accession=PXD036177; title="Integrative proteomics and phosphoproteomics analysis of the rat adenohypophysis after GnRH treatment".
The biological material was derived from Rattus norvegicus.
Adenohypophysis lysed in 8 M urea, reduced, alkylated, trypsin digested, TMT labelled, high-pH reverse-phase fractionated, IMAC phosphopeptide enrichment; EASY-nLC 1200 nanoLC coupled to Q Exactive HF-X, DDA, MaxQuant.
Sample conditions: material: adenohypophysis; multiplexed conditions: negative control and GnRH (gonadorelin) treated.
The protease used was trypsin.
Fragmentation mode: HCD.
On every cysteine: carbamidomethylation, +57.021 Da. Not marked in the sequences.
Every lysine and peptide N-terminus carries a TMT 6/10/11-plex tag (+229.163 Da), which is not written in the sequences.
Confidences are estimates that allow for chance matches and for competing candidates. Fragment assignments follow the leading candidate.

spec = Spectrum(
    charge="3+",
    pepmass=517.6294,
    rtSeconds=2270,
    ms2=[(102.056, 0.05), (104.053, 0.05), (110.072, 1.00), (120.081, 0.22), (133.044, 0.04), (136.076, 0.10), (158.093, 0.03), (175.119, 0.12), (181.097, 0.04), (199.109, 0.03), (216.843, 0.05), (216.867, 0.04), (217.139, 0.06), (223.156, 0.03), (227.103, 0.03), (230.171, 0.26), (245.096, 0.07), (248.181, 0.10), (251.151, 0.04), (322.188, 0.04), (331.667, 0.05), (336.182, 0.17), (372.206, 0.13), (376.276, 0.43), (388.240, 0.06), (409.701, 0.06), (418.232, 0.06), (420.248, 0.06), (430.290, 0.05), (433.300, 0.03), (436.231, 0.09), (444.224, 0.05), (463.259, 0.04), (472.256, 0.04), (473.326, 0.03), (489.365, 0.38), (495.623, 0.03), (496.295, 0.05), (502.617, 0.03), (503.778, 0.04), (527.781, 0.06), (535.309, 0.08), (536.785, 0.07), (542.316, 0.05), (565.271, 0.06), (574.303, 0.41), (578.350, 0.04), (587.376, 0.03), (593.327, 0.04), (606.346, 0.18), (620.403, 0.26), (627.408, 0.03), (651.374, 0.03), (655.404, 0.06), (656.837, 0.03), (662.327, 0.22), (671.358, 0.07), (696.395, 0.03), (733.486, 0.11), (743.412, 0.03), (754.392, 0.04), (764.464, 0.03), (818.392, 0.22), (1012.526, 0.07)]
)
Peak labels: 376.28 y1, 574.30 b3, 489.37 y2, 620.40 y3, 230.17 whole tag, 818.39 b5, 733.49 y4, 671.36 b4, 496.30 parent-64^3+, 104.05 M immonium, 754.39 b5-64
First choice: QTDPM(+15.99)IMLK
ID confidence: 0.99
Theoretical neutral mass: 1549.8614 Da
Explained intensity: 35%
Cleavages seen: 6 of 8
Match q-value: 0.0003
Organism: Rattus norvegicus
Precursor neutral mass: 1549.866 Da